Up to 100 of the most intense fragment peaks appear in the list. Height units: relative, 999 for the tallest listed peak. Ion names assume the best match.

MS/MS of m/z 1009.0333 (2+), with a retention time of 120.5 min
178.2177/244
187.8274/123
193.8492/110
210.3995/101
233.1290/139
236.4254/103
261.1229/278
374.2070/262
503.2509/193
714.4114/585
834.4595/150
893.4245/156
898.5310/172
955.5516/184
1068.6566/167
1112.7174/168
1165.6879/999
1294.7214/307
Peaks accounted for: 714.4114: y6; 898.5310: y8 +AI; 955.5516: y9 +G; 1165.6879: y11 +PL; 1294.7214: y12 +E; 834.4595: y15^2 +PYL; 233.1290: PY-CO internal; 261.1229: PY internal; 374.2070: PYL internal; 503.2509: PYLE internal
Ranking:
* DSFPYLEPLGAIPDVQKK | 0.90
Mods: none | Chemical formula: C94H145N21O28 | Backbone bonds with an ion: 6 of 17 | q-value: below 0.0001 | Protein match: Inactive phospholipase C-like protein 1 (PLCL1, Q15111) | Species: Homo sapiens | Measured neutral mass: 2016.052 Da

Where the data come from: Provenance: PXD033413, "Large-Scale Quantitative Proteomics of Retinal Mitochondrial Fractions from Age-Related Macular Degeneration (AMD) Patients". Species of origin: Homo sapiens. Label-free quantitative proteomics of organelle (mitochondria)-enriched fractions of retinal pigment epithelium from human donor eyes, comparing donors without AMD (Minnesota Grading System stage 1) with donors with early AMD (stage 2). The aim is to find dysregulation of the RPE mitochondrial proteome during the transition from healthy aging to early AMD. Conditions of this sample: material: retinal pigment epithelium, organelle-enriched fraction; clinical group: early AMD (Minnesota Grading System stage 2). The digestion used trypsin. Instrument | Orbitrap Fusion Lumos.